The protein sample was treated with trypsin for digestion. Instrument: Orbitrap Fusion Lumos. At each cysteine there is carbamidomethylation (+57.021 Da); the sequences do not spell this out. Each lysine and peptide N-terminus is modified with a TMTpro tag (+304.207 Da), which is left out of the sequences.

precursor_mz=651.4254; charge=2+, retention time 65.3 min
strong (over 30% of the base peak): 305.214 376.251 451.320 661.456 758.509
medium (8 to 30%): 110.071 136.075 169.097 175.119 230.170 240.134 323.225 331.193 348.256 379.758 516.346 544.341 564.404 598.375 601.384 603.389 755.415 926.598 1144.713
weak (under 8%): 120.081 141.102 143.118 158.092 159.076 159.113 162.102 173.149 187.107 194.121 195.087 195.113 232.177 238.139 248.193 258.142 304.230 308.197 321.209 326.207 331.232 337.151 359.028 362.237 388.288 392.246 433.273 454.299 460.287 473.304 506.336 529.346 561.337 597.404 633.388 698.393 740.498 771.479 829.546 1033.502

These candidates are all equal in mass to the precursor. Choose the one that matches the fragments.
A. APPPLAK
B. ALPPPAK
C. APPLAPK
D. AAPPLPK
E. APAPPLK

E, APAPPLK.

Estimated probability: 99%
Fragment ions:
  758.509 y4
  376.251 b1
  451.320 y1
  305.214 tag ion
  661.456 y3
  348.256 a1
  544.341 b3
  169.097 int. PA
  516.346 a3
  926.598 y6
  379.758 y4++
  564.404 y2
  829.546 y5
  473.304 b2
  308.197 int. PPL
  195.113 int. PP
  141.102 int. PA-CO
  740.498 y4-H2O